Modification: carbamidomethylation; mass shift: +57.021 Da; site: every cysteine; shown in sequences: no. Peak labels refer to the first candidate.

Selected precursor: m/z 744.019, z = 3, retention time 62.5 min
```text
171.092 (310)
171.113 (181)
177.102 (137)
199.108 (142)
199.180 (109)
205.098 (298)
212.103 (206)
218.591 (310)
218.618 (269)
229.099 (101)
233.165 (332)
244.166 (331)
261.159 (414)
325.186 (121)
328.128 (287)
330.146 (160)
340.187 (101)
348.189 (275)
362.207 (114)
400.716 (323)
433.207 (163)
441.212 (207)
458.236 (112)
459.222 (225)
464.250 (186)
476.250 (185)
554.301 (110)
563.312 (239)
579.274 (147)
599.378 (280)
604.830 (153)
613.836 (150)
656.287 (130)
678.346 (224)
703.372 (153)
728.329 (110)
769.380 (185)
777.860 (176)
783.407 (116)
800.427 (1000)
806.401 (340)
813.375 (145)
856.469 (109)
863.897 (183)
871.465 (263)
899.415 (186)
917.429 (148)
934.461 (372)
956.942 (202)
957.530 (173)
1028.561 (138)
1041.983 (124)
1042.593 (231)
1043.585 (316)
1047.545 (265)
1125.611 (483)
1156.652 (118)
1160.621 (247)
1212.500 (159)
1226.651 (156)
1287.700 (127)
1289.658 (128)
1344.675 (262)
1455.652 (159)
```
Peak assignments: {"y(2) +NK": 261.159, "y(3) +S": 348.189, "y(4) +Q": 476.250, "y(6) +NI": 703.372, "y(7) +P": 800.427, "y(7)++": 400.716, "y(8) +A": 871.465, "y(14)": 1455.652, "y(14)++": 728.329, "y(15)++ +V": 777.860, "y(16)++ +A": 813.375, "y(17)++ +T": 863.897, "y(18)++ +A": 899.415, "y(19)++ +D": 956.942, "y(21)++ +GL": 1041.983, "b(2) +FG": 205.098, "b(4) +LD": 433.207, "b(13)": 1212.500, "y(4)-H2O": 458.236, "y(4)-NH3": 459.222, "y(7)-NH3": 783.407, "a(2)": 177.102, "internal PNI": 325.186}
Leading candidate: FGLDATAVGDEGGFAPNIQSNK with a sodium ion in place of a proton (+21.982 Da); the site is not settled (0.90)
Measured neutral mass: 2229.035 Da

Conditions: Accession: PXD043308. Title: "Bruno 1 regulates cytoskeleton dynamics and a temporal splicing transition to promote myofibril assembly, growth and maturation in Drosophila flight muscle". Origin (species): Drosophila melanogaster. Sample details: material: flight muscle. Protein cleavage by trypsin. Instrument: Q Exactive HF, HCD.